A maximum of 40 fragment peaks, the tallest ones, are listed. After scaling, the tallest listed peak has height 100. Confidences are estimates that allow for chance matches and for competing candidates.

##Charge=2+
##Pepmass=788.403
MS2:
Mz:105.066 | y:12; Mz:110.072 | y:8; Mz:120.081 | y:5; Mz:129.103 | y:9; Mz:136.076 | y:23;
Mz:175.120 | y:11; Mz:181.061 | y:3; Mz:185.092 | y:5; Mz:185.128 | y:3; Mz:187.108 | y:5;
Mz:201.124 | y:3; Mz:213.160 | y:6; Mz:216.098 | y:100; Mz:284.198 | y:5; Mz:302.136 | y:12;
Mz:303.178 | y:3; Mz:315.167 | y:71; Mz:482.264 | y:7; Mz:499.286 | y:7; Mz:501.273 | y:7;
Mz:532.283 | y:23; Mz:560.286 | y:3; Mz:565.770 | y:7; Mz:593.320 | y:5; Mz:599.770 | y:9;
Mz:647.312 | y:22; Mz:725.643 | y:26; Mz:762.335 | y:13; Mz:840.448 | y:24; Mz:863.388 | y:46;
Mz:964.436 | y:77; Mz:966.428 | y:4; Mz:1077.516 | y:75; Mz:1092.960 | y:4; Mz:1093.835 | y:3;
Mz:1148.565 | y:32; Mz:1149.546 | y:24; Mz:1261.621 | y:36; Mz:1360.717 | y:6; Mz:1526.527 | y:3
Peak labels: 175.120 is y1, 303.178 is y2, 532.283 is y4, 647.312 is y5, 762.335 is y6, 863.388 is y7, 964.436 is y8, 1077.516 is y9, 1148.565 is y10, 1360.717 is y12, 216.098 is b2, 315.167 is b3, 499.286 is b5, 565.770 is y10-18^2+, 482.264 is b5-17, 185.128 is internal LA, 213.160 is internal VL, 284.198 is internal VLA
Proposed sequence: SQVLALTTDDTQQR
Confidence in the match: 0.99
Modifications: none | Calculated mass: 1574.7900 Da | Backbone bonds with an ion: 11 of 13 | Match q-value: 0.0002 | Protein: Uncharacterized protein (Tb11.01.0280, Q384J2) | Organism: Trypanosoma brucei | Measured neutral mass: 1574.791 Da | Residues the ladder does not order: S1-Q2, T11-Q12

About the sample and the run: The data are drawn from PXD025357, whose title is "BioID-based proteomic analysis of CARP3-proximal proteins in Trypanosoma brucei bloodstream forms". Sample origin: Trypanosoma brucei. Recorded for this sample: material: cells; time: bloodstream form. The digesting enzyme was trypsin. Instrument: Q Exactive. Fragment m/z values are singly charged equivalents where a charge could be assigned, and as recorded otherwise.